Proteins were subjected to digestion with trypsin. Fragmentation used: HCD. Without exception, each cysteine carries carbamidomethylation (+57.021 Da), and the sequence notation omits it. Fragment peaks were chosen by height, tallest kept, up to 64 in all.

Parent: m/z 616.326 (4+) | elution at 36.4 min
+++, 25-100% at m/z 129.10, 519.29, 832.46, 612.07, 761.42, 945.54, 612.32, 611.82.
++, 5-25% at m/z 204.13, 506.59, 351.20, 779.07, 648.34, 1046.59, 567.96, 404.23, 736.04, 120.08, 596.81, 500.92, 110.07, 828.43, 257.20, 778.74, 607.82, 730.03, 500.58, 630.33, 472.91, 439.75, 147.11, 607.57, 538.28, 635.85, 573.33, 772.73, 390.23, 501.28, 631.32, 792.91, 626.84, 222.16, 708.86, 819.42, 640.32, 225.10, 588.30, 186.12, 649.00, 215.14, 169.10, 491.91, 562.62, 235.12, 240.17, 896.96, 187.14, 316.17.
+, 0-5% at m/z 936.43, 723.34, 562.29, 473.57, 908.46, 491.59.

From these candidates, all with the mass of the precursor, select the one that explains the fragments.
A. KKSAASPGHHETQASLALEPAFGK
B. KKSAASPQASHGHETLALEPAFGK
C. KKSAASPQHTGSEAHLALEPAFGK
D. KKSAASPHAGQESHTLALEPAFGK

Answer: D
Totals of matched b and y ions: 17 for A, 20 for B, 17 for C and 27 for D.

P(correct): 99%
Fragment ions: 110.07 -> immonium H, 120.08 -> immonium F, 129.10 -> b2++, 147.11 -> y1, 169.10 -> int. PA, 186.12 -> y2-H2O, 187.14 -> int. TL-CO, 204.13 -> y2, 215.14 -> int. TL, 225.10 -> int. SH, 235.12 -> int. PH, 240.17 -> b2-NH3, 257.20 -> b2, 316.17 -> int. PAF, 351.20 -> y3, 404.23 -> b8++, 439.75 -> b9++, 472.91 -> b14+++, 506.59 -> b15+++, 519.29 -> y5, 567.96 -> b17+++, 573.33 -> b6, 596.81 -> b12++, 611.82 -> p-H2O++++, 612.07 -> p-NH3++++, 612.32 -> p-NH3++++ isotope, 626.84 -> y12-H2O++, 630.33 -> y6-H2O, 635.85 -> y12++, 640.32 -> b13++, 648.34 -> y6, 708.86 -> b14++, 736.04 -> y22+++, 761.42 -> y7, 772.73 -> b23+++, 778.74 -> y23+++, 779.07 -> y23+++ isotope, 792.91 -> y15++, 819.42 -> y16-H2O++, 828.43 -> y16++, 832.46 -> y8, 896.96 -> y17++, 945.54 -> y9, 1046.59 -> y10